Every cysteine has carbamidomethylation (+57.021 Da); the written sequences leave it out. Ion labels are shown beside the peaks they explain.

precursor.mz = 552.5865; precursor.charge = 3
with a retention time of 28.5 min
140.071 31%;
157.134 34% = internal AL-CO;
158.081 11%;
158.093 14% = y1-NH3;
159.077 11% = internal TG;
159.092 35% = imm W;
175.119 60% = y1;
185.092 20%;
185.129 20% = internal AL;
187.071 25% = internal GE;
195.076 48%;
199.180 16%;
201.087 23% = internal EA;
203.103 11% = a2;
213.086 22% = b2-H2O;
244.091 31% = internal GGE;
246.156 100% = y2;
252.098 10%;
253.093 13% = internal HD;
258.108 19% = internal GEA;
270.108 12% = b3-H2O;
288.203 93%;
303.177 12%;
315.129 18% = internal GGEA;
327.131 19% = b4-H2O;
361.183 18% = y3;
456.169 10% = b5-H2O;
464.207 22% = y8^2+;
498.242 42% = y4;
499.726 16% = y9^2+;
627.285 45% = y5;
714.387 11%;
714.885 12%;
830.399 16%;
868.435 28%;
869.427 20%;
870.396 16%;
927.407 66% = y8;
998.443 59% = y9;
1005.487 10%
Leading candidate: ETGGEALAGGWEHDAR
Match confidence: 99%
Mods: none
Theoretical neutral mass: 1654.7336 Da
Precursor error: +2.5 ppm
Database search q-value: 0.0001
Protein: NADH dehydrogenase [ubiquinone] flavoprotein 1, mitochondrial (MMYC01_208379, A0A175W2P9)
Residues: 471-486
Observed mass: 1654.738 Da
Stretches of unproven order: E1-L7, G9-W11

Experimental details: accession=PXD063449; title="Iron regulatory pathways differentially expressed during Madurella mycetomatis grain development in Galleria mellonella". Source species: Madurella mycetomatis. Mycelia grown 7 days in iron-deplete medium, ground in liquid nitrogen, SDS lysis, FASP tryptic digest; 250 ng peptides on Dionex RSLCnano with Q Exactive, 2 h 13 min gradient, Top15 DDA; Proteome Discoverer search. The sample: strain: MM55; material: mycelia; treatment: iron limitation; time: 7 days; medium: iron-deplete yeast nitrogen base with glucose and glutamine, pH 6.5; extract: SDS lysate, FASP tryptic digest. Proteolysis: trypsin. Instrument used: Q Exactive. Fragmentation used: HCD.